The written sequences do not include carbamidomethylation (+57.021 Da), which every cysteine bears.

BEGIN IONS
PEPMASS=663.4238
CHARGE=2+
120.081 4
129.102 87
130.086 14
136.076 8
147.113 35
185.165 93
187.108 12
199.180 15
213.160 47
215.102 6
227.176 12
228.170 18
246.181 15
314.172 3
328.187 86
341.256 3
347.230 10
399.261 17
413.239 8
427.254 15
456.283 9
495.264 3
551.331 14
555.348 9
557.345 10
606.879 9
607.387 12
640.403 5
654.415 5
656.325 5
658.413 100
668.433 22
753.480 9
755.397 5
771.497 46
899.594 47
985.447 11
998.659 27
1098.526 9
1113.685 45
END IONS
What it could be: {"IVDVKIPTLTVK": "99%"}
Modifications: none; Calculated mass: 1324.8330 Da; Explained intensity: 89%; Source protein: A-type ATP synthase subunit D (atpD, A0A060HTX6); Precursor neutral mass: 1324.833 Da; Order not shown by the fragments: P7-L9
Peak identities: y6 658.41, a2 185.17, y1-H2O 129.10, b3 328.19, y8 899.59, b2 213.16, y7 771.50, y10 1113.69, y1 147.11, y9 998.66, b6 668.43, y2-H2O 228.17, a4 399.26, b4 427.25, y2 246.18, y1-NH3 130.09, internal VD-CO 187.11, y10++ 557.35, y3 347.23, b5 555.35, internal DVKI 456.28, y7-H2O 753.48, y11++ 606.88, internal PTLT 413.24, internal VD 215.10, precursor-H2O++ 654.42, y6-H2O 640.40, internal VKI 341.26, internal VDV 314.17

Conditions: The sample was obtained from Nitrososphaera viennensis EN76. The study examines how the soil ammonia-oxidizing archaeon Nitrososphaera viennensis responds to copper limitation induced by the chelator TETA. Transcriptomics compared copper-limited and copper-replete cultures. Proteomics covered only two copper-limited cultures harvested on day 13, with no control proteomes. Recorded for this sample: strain: EN76; material: cells; treatment: copper limitation (TETA chelator); time: 13 days; extract: TRIzol protein extract. The protease used was trypsin. The data come from Q Exactive Plus. Fragment peaks have been charge-reduced to 1+ wherever their charge could be determined.